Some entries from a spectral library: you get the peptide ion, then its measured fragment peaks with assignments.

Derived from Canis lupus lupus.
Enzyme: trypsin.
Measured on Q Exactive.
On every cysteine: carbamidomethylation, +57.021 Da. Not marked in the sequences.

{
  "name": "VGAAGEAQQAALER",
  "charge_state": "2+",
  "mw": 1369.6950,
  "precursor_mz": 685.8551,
  "ions": [[97.351, 57], [98.498, 48], [101.071, 38, "immonium Q"], [119.172, 55], [129.065, 87, "int. GA"], [129.102, 54, "a2"], [143.081, 73, "int. AA"], [155.081, 42], [157.097, 379, "b2"], [159.076, 40, "int. GE-CO"], [159.112, 38], [169.097, 56], [175.118, 212, "y1"], [183.112, 119], [187.071, 64, "int. GE"], [187.107, 36], [200.102, 145, "int. AQ"], [228.133, 583, "b3"], [240.133, 47], [254.149, 64], [257.123, 88, "int. QQ"], [258.108, 133, "int. AGE"], [262.150, 73], [271.176, 188, "a4"], [299.171, 102, "b4"], [304.161, 136, "y2"], [311.134, 54, "int. EAQ-H2O"], [328.196, 67, "a5"], [329.144, 100, "int. EAQ"], [356.191, 42, "b5"], [368.156, 48], [383.191, 39], [386.166, 104, "int. GEAQ"], [417.245, 152, "y3"], [440.215, 42], [457.202, 64, "int. EAQQ"], [467.223, 62, "b6-H2O"], [485.237, 40, "b6"], [488.281, 223, "y4"], [556.275, 45, "b7"], [557.737, 37], [559.318, 380, "y5"], [585.268, 46], [641.500, 56], [670.351, 60, "y6-NH3"], [676.845, 44, "p-H2O(2+)"], [789.346, 49], [790.402, 43], [797.422, 40, "y7-H2O"], [798.403, 78, "y7-NH3"], [815.436, 517, "y7"], [855.390, 40], [869.441, 59, "y8-NH3"], [886.472, 837, "y8"], [899.914, 39], [977.411, 84], [1015.517, 277, "y9"], [1055.510, 71, "y10-NH3"], [1072.535, 1000, "y10"], [1114.464, 73], [1143.575, 309, "y11"], [1213.535, 48], [1214.589, 72], [1271.629, 125, "y13"]]
}
Confidence: 99%

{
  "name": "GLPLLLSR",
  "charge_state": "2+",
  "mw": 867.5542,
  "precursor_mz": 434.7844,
  "ions": [[66.823, 30], [69.070, 16], [70.066, 1000, "immonium P"], [70.071, 19], [72.081, 83], [77.603, 16], [77.606, 38], [84.045, 16], [84.081, 52], [86.097, 526, "immonium L/I"], [87.056, 18], [97.347, 89], [97.354, 31], [98.984, 137], [101.071, 19], [112.112, 34], [120.056, 19], [120.080, 98], [129.102, 56], [130.086, 32], [136.075, 106], [143.117, 590, "a2"], [146.096, 31], [147.112, 51], [158.092, 19, "y1-NH3"], [160.891, 18], [169.132, 20], [171.112, 113, "b2"], [175.118, 123, "y1"], [183.149, 495, "int. LP-CO"], [201.123, 21, "int. LS"], [208.952, 17], [210.949, 46], [211.143, 334, "int. LP"], [212.946, 21], [217.133, 55], [225.195, 39], [225.594, 16], [233.164, 27], [234.145, 31], [245.124, 49, "y2-NH3"], [248.161, 29], [262.150, 81, "y2"], [265.157, 18], [268.164, 28, "b3"], [315.618, 31], [324.227, 83, "int. LPL"], [349.730, 723, "y6(2+)"], [360.154, 37], [375.234, 233, "y3"], [441.584, 18], [488.317, 921, "y4"], [501.113, 22], [529.307, 23], [543.310, 18], [601.401, 511, "y5"], [616.327, 24], [641.629, 29], [641.731, 32], [672.394, 19], [680.449, 17, "y6-H2O"], [698.453, 637, "y6"], [722.373, 16], [775.099, 18]]
}
Confidence: 99%

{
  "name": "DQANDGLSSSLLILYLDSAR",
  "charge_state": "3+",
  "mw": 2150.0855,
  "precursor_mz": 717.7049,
  "ions": [[158.092, 54, "y1-NH3"], [159.091, 90], [160.987, 53], [173.127, 64, "int. LS-CO"], [175.119, 281, "y1"], [199.180, 175, "int. LL-CO"], [201.123, 61, "int. LS"], [215.138, 54], [224.557, 48], [226.081, 54, "b2-H2O"], [227.065, 85, "b2-NH3"], [227.175, 101, "int. LL"], [244.092, 255, "b2"], [249.158, 73], [259.176, 59], [287.173, 78], [288.202, 1000], [315.130, 106, "b3"], [333.187, 280, "y3"], [441.619, 63], [448.213, 240, "y4"], [470.195, 76], [544.198, 64, "b5"], [561.298, 450, "y5"], [642.162, 110], [654.262, 58], [697.279, 74, "b7-NH3"], [714.297, 92, "b7"], [724.361, 963, "y6"], [820.417, 83, "y7-NH3"], [837.446, 892, "y7"], [937.457, 74], [939.371, 112], [950.528, 563, "y8"], [957.394, 84, "b10-H2O"], [973.439, 95], [1022.497, 79], [1063.613, 235, "y9"], [1088.479, 104, "b11"], [1201.579, 107], [1266.940, 75]]
}
Confidence: 99%